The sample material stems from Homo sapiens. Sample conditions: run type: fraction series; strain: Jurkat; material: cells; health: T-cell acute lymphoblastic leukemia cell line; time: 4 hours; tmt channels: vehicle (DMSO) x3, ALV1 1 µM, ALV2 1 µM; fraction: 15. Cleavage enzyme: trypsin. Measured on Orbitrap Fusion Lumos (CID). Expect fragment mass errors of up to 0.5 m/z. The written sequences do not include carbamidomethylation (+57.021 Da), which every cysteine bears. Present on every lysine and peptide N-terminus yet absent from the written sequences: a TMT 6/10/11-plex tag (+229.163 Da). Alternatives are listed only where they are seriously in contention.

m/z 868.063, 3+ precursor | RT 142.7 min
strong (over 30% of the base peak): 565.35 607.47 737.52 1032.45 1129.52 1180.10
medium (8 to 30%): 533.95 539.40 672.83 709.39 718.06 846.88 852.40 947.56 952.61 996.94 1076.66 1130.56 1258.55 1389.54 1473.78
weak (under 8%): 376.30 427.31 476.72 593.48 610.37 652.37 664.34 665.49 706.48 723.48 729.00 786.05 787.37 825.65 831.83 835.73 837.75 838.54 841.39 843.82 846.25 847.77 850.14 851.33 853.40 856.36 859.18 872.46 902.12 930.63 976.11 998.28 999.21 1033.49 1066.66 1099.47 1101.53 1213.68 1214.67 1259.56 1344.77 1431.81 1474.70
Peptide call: HPEIFVNFMEPCYGSCTER
Certainty: confident, 99%
PTMs: only the fixed ones
Elemental formula: C111[13C]4H169N28[15N]O34S3
Calculated mass: 2601.1653 Da
Share of listed intensity explained: 59%
Bond coverage: 14 of 18
Species: Homo sapiens
Observed mass: 2601.167 Da
Explained peaks: 427.31 b5++; 533.95 b7++; 593.48 b3; 607.47 b8++; 652.37 y5; 672.83 b9++; 706.48 b4; 709.39 y6; 737.52 b10++; 786.05 b11++; 872.46 y7; 947.56 b13++; 952.61 b6; 976.11 b14++; 1032.45 y8; 1033.49 y8 M+1; 1066.66 b7; 1099.47 b16++; 1129.52 y9; 1130.56 y9 M+1; 1213.68 b8; 1214.67 b18++; 1258.55 y10; 1259.56 y10 M+1; 1344.77 b9; 1389.54 y11; 1473.78 b10; 1474.70 b10 M+1